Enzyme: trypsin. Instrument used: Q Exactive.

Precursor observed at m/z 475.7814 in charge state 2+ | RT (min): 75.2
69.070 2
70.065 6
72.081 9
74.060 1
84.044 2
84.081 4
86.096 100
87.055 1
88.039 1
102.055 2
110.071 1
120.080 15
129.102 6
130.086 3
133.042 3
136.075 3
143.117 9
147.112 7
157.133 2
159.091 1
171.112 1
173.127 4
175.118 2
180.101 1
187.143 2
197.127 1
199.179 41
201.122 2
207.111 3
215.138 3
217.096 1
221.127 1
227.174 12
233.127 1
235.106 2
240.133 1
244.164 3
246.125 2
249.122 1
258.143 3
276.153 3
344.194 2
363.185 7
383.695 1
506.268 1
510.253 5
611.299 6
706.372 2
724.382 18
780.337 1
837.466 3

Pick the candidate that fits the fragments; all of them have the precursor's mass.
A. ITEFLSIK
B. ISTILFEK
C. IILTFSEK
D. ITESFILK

Result: C, IILTFSEK.

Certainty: 99%
Annotation: imm. T (74.06), imm. E-H2O (84.04), imm. K-NH3 (84.08), imm. L/I (86.10), imm. E (102.06), imm. F (120.08), y1-H2O (129.10), y1-NH3 (130.09), y1 (147.11), internal-LT-CO (187.14), internal-LT-H2O (197.13), a2 (199.18), internal-FS-CO (207.11), internal-LT (215.14), internal-FS-H2O (217.10), internal-TF-CO (221.13), b2 (227.17), internal-FS (235.11), internal-TF (249.12), y2-H2O (258.14), y2 (276.15), y3 (363.19), y4 (510.25), y5 (611.30), y6-H2O (706.37), y6 (724.38), y7 (837.47)